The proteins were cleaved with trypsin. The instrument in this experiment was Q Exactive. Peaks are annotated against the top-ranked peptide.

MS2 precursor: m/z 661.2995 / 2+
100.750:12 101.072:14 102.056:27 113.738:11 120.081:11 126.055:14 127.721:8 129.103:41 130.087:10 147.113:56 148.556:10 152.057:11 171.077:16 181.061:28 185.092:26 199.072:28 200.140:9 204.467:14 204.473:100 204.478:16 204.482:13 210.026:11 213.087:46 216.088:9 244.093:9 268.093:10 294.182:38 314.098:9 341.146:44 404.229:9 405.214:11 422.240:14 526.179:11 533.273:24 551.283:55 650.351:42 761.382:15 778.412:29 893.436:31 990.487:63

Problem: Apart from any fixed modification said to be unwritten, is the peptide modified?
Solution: The answer is no.

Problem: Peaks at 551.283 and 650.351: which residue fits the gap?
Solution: Taking the difference yields 99.068, in agreement with valine (V), residue mass 99.068.

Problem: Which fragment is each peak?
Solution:
147.113 → y1
294.182 → y2
422.240 → y3
551.283 → y4
650.351 → y5
778.412 → y6
893.436 → y7
990.487 → y8
129.103 → y1-H2O
130.087 → y1-NH3
404.229 → y3-H2O
405.214 → y3-NH3
533.273 → y4-H2O
761.382 → y6-NH3
199.072 → b2-H2O
314.098 → b3-H2O
526.179 → b5-H2O
102.056 → a1
185.092 → internal DP-CO
213.087 → internal DP
244.093 → internal DQ
341.146 → internal PDQ
101.072 → immonium Q
120.081 → immonium F

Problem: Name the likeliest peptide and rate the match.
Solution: ESDPDQVEQFK (0.99)

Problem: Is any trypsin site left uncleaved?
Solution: No site was missed.

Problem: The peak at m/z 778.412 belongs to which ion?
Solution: The signal at m/z 778.412 corresponds to y6, namely the last 6 residues (QVEQFK), charge 1+.